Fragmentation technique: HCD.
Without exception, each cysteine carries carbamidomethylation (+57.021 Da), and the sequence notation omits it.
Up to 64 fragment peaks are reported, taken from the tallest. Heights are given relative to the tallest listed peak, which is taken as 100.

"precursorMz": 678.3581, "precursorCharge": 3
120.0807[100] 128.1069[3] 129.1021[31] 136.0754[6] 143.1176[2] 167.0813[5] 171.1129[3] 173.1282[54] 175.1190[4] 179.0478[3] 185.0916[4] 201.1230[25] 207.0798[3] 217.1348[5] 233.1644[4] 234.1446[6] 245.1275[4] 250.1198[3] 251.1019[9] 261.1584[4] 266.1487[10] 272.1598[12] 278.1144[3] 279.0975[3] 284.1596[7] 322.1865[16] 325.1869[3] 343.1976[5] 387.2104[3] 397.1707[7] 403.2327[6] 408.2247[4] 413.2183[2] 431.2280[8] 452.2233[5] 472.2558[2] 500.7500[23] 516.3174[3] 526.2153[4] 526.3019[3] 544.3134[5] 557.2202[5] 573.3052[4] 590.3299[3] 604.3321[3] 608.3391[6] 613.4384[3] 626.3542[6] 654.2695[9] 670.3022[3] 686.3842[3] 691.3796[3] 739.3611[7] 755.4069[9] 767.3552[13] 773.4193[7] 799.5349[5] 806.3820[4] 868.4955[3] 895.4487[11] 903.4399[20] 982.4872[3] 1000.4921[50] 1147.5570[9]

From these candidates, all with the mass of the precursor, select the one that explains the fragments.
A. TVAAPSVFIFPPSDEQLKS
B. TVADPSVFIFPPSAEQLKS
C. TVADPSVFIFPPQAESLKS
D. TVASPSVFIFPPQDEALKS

The answer is A.

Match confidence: firm
Labelled peaks: 234.14 y2 +KS; 604.33 y5 +EQL; 806.38 y7 +SD; 903.44 y8 +P; 452.22 y8^2; 1000.49 y9 +P; 500.75 y9^2; 1147.56 y10 +F; 201.12 b2 +TV; 272.16 b3 +A; 343.20 b4 +A; 626.35 b7 +PSV; 773.42 b8 +F; 982.49 y9-H2O; 325.19 b4-H2O; 608.34 b7-H2O; 755.41 b8-H2O; 868.50 b9-H2O; 173.13 a2; 143.12 internal VA-CO; 167.08 internal PS-H2O; 171.11 internal VA; 185.09 internal PS; 217.13 internal FP-CO; 233.16 internal FI-CO; 245.13 internal FP; 261.16 internal FI; 266.15 internal PSV-H2O; 284.16 internal PSV; 397.17 internal PPSD; 408.22 internal FIF; 431.23 internal PSVF; 526.22 internal PPSDE; 544.31 internal PSVFI; 557.22 internal PSDEQ; 654.27 internal PPSDEQ; 670.30 internal PSDEQL; 691.38 internal PSVFIF; 120.08 immonium F